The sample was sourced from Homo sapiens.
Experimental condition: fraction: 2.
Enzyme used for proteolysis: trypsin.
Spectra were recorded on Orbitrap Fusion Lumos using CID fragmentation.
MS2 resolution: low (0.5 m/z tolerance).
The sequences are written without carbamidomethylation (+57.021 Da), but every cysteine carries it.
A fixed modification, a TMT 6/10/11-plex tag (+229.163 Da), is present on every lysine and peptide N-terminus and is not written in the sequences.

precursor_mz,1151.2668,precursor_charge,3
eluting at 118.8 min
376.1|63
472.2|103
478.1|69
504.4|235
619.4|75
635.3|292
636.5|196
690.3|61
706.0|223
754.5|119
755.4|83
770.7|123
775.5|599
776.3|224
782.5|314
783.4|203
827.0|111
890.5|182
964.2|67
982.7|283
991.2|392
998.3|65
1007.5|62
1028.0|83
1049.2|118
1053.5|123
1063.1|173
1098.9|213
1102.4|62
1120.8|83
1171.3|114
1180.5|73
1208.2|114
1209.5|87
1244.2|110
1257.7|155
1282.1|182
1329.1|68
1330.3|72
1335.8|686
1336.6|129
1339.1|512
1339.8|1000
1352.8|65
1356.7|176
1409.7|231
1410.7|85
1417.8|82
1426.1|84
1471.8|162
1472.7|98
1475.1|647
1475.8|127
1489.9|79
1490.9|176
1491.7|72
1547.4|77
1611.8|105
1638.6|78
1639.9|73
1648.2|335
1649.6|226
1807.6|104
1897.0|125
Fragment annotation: y(3) +AGK (504.4); y(4) +D (619.4); y(6) +GV (775.5); y(7) +D (890.5); y(8) +Y (1053.5); y(9)^2+ +K (706.0); y(10)^2+ +E (770.7); y(14)^2+ (991.2); y(20)^2+ (1335.8); y(21)^2+ +F (1409.7); y(22)^2+ +Y (1490.9); y(23)^2+ +I (1547.4); b(2) +EI (472.2); b(3) +Y (635.3); b(4) +F (782.5); b(8) (1257.7); b(9) +V (1356.7); b(10) +D (1471.8); b(17)^2+ (1282.1); b(18)^2+ +D (1339.1); b(21)^2+ +GVD (1475.1); b(18)-H2O^2+ (1330.3); a(4) (754.5); y(11)^2+ or b(12)-H2O^2+ (827.0); y(6) isotope (776.3); b(4) isotope (783.4); b(10) isotope (1472.7)
Possible identities:
  EIYFPSQYVDQAELEKYDGVDAGK, 99%
Molecular formula: C149[13C]12H242N31[15N]3O49 | Monoisotopic mass: 3450.7804 Da | Precursor mass error: -0.5 ppm | Cleavages seen: 14 of 23 | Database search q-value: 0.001 | From protein: Hydroxymethylglutaryl-CoA synthase, cytoplasmic (HMGCS1, Q01581) | Residues: 23-46 | Peptide ends: one end was not made by the enzyme | Order not fixed by the main ion series: P5-Y8, Q11-L14, G19-V20, A22-K24